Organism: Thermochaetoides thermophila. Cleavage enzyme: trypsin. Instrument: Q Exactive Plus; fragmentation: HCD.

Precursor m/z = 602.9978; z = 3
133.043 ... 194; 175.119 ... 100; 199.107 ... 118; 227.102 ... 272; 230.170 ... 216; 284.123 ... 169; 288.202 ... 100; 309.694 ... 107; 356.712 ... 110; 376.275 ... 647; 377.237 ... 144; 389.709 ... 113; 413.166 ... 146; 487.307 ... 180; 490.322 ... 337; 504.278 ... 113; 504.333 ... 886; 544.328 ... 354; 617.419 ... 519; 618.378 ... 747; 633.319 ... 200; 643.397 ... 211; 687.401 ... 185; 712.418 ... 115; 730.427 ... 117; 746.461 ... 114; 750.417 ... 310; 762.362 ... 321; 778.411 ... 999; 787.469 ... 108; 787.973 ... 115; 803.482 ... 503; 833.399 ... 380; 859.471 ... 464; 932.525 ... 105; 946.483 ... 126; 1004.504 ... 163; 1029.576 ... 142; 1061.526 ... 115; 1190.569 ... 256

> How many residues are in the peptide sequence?
Its length is 11 residues.

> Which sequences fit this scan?
[TMT6plex]-FLQC[Carbamidomethyl]PEGELQK[TMT6plex] (prob. 99%)

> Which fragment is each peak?
b(4) (778.411), y(2) (504.333), b(3) (618.378), y(1) (376.275), y(3) (617.419), y(5) (803.482), b(2) (490.322), a(4) (750.417), internal-PE (227.102), b(8) (1190.569), whole tag (230.170), imm. C(cam) (133.043), y(2)-NH3 (487.307), internal-PEG (284.123), b(6) (1004.504), internal-PEGE (413.166), b(1) (377.237), y(7) (1029.576), internal-PE-CO (199.107), b(7) (1061.526), y(4) (746.461), y(6) (932.525)
Apparently also in the isolation window: [TMT6plex]-VTNVSELAEESELR (3+), giving y(1) (175.119), y(2) (288.202), y(4) (504.278), b(3) (544.328), y(5) (633.319), b(4) (643.397), b(5) (730.427), y(6) (762.362), y(7) (833.399), b(6) (859.471), y(8) (946.483)